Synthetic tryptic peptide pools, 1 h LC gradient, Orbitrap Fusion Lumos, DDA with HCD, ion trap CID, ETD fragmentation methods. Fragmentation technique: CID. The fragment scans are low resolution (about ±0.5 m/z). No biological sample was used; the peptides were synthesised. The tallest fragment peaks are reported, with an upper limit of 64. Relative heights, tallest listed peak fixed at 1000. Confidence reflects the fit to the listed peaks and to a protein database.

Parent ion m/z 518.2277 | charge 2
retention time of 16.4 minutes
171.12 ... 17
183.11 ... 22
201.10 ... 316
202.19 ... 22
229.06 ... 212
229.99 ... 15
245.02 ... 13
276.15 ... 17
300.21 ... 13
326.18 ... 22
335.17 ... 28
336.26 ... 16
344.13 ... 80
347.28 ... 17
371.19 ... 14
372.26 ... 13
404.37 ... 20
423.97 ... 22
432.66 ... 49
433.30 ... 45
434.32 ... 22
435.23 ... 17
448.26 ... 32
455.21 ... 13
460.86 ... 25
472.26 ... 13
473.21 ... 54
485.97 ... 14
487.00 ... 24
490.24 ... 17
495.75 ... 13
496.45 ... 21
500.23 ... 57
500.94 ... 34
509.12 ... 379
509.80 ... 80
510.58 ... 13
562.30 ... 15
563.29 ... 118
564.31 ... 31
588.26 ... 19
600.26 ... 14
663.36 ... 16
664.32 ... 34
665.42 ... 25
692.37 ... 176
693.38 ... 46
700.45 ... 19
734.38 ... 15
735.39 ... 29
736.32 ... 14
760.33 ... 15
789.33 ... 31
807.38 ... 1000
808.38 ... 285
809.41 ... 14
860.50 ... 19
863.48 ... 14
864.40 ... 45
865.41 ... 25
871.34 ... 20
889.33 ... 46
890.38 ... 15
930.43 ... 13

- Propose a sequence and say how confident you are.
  {"DLDEDTAEK": "99%"}

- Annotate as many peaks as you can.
  448.26 [y4+] | 563.29 [y5+ +D] | 692.37 [y6+ +E] | 807.38 [y7+ +D] | 404.37 [y7++] | 460.86 [y8++ +L] | 229.06 [b2+ +DL] | 344.13 [b3+ +D] | 473.21 [b4+ +E] | 889.33 [b8+] | 789.33 [y7-H2O+] | 326.18 [b3-H2O+] | 201.10 [a2+] | 509.12 [p-H2O++] | 564.31 [y5+ iso1] | 693.38 [y6+ iso1] | 808.38 [y7+ iso1] | 890.38 [b8+ iso1]

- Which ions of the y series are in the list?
  y4, y5, y6, y7 and y8.